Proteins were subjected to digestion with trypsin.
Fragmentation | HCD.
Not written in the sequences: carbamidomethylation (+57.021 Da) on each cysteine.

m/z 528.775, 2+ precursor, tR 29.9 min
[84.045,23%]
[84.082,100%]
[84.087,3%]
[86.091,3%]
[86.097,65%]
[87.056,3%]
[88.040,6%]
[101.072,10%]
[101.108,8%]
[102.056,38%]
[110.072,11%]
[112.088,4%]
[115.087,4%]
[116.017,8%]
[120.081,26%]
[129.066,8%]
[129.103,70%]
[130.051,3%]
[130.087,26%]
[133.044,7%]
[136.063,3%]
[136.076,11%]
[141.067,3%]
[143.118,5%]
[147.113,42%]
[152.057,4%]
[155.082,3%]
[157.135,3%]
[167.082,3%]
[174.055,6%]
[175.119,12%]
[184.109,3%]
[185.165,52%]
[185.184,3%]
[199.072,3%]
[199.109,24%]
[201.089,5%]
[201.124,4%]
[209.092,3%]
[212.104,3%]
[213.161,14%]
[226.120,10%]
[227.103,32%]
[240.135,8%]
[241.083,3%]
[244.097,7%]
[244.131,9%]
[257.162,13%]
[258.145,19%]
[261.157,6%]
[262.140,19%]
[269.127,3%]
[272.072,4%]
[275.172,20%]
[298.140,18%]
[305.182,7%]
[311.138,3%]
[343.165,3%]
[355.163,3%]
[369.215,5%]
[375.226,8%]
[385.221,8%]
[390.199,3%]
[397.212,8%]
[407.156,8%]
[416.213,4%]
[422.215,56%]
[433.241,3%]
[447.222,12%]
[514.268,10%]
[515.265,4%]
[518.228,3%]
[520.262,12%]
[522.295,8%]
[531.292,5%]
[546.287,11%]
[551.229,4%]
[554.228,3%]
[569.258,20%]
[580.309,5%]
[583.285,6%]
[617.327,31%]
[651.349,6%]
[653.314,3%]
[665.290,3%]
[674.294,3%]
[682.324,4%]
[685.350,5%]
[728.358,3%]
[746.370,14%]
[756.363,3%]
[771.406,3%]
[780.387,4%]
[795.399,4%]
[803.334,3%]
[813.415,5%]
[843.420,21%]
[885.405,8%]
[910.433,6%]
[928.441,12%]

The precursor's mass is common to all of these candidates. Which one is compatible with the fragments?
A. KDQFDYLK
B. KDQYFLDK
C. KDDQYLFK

Selected: B, KDQYFLDK.

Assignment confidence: good, 90%
Ion assignments:
147.113,y1
262.140,y2
375.226,y3
522.295,y4
685.350,y5
813.415,y6
928.441,y7
244.131,b2
682.324,b5
795.399,b6
910.433,b7
129.103,y1-H2O
130.087,y1-NH3
226.120,b2-H2O
227.103,b2-NH3
355.163,b3-NH3
518.228,b4-NH3
665.290,b5-NH3
101.108,a1
520.262,prec-NH3^2
407.156,int DQY
554.228,int DQYF
84.045,imm(Q-NH3)
84.082,imm(K-NH3)
86.097,imm(L/I)
88.040,imm(D)
101.072,imm(Q)
120.081,imm(F)
136.076,imm(Y)
Likely co-fragmented peptide: RLDECEEAFQGTK [z=3] - y3 305.182, b3 385.221, y4 433.241, y5 580.309, y6 651.349, b5 674.294, y7 780.387, b6 803.334